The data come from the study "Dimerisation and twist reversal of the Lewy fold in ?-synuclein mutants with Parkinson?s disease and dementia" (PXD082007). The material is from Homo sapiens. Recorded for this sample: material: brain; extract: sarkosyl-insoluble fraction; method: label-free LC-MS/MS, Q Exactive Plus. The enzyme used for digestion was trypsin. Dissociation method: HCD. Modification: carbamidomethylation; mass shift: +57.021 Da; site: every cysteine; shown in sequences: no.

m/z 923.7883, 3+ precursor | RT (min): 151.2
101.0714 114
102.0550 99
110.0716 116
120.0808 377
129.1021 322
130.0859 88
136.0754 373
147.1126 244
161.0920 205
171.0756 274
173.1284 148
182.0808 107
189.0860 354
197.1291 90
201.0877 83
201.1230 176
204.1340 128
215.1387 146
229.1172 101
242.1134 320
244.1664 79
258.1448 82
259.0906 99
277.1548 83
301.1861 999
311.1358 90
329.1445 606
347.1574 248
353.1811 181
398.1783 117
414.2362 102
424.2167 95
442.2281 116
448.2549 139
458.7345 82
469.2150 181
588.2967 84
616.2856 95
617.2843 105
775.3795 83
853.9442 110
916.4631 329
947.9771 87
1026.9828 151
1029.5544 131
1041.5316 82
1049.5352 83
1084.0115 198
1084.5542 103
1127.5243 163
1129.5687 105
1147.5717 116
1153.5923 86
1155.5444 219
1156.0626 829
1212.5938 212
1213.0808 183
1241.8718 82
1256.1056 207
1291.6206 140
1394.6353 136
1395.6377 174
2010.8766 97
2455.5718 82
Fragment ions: y1 147.1126; y2 204.1340; y3 301.1861; y4 448.2549; y8 916.4631; y8^2 458.7345; y9 1029.5544; y15^2 853.9442; y18^2 1026.9828; y21^2 1155.5444; b2 189.0860; b4 347.1574; y1-H2O 129.1021; y1-NH3 130.0859; b2-H2O 171.0756; b3-H2O 242.1134; b4-H2O 329.1445; b5-H2O 442.2281; a2 161.0920; int SI-CO 173.1284; int SI 201.1230; int SIG 258.1448; int PWN 398.1783; int PWNA 469.2150; int PWNAF 616.2856; Imm-F 120.0808; Imm-Y 136.0754
Putative peptide: TSASIGSLCADARMYGVLPWNAFPGK
Assignment confidence: 0.90
Also possible: none
Theoretical neutral mass: 2768.3414 Da
Mass error: +0.6 ppm
Share of listed intensity explained: 57%
Bonds covered: 11 of 25
Source protein: Myelin proteolipid protein (PLP1, P60201)
Location: 193-218
Residues whose order the peaks leave open: T1-S2, A3-S4, G6-L8, C9-D11, A12-V17, P19-A22